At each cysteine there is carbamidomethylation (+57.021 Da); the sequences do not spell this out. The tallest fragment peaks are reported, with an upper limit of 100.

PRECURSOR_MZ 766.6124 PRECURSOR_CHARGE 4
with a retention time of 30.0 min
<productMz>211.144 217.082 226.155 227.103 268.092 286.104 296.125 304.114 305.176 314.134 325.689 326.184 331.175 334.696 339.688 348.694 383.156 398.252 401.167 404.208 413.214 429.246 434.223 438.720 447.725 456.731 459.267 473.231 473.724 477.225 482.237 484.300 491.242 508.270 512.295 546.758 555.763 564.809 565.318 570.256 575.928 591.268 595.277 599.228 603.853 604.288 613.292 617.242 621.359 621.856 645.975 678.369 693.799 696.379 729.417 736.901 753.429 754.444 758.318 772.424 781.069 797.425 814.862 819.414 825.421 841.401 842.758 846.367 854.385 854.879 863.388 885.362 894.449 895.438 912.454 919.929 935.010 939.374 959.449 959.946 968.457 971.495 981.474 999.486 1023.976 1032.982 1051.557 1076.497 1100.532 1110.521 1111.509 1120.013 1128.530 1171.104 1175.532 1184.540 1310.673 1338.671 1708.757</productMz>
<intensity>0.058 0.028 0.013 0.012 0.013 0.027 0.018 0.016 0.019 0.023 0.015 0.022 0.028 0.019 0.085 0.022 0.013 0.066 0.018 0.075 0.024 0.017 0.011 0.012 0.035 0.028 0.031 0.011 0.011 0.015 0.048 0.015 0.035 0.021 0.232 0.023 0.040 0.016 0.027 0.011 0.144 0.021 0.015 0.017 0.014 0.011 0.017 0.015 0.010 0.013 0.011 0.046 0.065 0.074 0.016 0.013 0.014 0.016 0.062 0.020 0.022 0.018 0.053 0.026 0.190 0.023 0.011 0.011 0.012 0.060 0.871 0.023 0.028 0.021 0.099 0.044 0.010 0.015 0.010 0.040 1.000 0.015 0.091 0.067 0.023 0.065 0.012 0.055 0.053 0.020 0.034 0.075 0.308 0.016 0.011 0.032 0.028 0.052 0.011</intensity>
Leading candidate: RLQNPSESSEPIPLESREEYMNGMNR (confidence 99%)
Mass error: +0.6 ppm
Share of listed intensity explained: 87%
Source protein: Alpha-S1-casein (CSN1S1, P47710)
Position in protein: 26-51
Protein's organism: Homo sapiens
Order not shown by the fragments: R1-Q3, S16-M21, G23-R26
Assigned peaks:
y4	477.225
y5	591.268
y11++	693.799
y12++	758.318
y13++	814.862
y14++	863.388
y14+++	575.928
y15++	919.929
y16++	968.457
y16+++	645.975
y17++	1032.982
y18++	1076.497
y19++	1120.013
y20++	1184.540
b3	398.252
b4	512.295
b5++	305.176
b6	696.379
b6++	348.694
b7	825.421
b7++	413.214
b8	912.454
b8++	456.731
b9	999.486
b10	1128.530
b11++	613.292
b12	1338.671
y14-NH3	1708.757
y14-H2O++	854.385
y14-NH3++	854.879
y16-H2O++	959.449
y16-NH3++	959.946
y17-H2O++	1023.976
y20-H2O++	1175.532
b6-H2O	678.369
b6-H2O++	339.688
b7-H2O++	404.208
b8-H2O	894.449
b8-H2O++	447.725
b9-H2O	981.474
b9-H2O++	491.242
b10-H2O	1110.521
b10-NH3	1111.509
b10-H2O++	555.763
b11-H2O++	604.288
a4	484.300
a7	797.425
a9	971.495
a10	1100.532
a12	1310.673
internal PI	211.144
internal SE	217.082
internal EP	227.103
internal SES-H2O	286.104
internal PSE-H2O	296.125
internal SES	304.114
internal PSE	314.134
internal PSES	401.167
internal PSESSE	617.242

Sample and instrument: Species sampled: Homo sapiens. Conditions of this sample: material: breast milk. Fragmentation type: HCD.